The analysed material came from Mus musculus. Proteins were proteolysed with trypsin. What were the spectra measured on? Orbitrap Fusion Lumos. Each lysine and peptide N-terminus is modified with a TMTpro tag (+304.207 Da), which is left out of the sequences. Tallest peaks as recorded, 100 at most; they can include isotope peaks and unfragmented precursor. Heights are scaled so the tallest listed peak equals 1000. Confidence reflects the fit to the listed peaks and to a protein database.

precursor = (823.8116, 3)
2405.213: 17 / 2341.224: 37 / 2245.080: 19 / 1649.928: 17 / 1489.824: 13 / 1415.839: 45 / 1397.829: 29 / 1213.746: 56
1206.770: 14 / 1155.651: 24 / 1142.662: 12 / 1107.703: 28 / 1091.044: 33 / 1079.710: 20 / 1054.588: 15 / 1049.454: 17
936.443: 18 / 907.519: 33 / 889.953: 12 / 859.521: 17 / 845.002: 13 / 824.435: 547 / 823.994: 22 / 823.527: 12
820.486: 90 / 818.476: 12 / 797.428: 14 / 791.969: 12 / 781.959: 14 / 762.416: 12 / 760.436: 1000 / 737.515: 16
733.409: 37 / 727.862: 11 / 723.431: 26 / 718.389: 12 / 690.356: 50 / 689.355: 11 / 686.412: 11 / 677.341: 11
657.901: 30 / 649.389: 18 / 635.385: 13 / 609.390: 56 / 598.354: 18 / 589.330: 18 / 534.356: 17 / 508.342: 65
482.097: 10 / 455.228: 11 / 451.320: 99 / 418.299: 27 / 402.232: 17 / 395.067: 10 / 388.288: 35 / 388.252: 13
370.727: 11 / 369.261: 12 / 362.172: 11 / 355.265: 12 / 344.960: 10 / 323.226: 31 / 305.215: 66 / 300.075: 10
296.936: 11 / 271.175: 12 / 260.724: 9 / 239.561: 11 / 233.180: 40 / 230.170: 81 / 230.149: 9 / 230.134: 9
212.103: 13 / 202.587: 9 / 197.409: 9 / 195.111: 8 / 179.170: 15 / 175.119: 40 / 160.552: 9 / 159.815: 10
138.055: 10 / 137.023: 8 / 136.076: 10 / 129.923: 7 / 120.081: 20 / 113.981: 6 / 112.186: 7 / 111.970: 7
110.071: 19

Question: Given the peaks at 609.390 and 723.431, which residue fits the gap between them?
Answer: A gap of 114.041 fits asparagine (N), residue mass 114.043.

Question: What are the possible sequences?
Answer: KLTFDTTFSPNTGK, 0.99

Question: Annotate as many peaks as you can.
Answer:
- y1 +K, 451.320
- y2 +G, 508.342
- y3 +T, 609.390
- y4 +N, 723.431
- y5 +P, 820.486
- y6 +S, 907.519
- y7 +F, 1054.588
- b1 +K, 737.515
- b1²⁺, 369.261
- b5, 1213.746
- b6²⁺ +T, 657.901
- b7 +T, 1415.839
- b8²⁺ +F, 781.959
- b9 +S, 1649.928
- y5-NH3²⁺, 402.232
- b6-NH3²⁺, 649.389
- b7-H2O, 1397.829
- imm F, 120.081
- cleaved tag, 305.215

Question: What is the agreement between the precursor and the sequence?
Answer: The expected m/z is 823.8105, making the error +1.3 ppm.

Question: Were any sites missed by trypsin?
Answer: 1 altogether: after K1.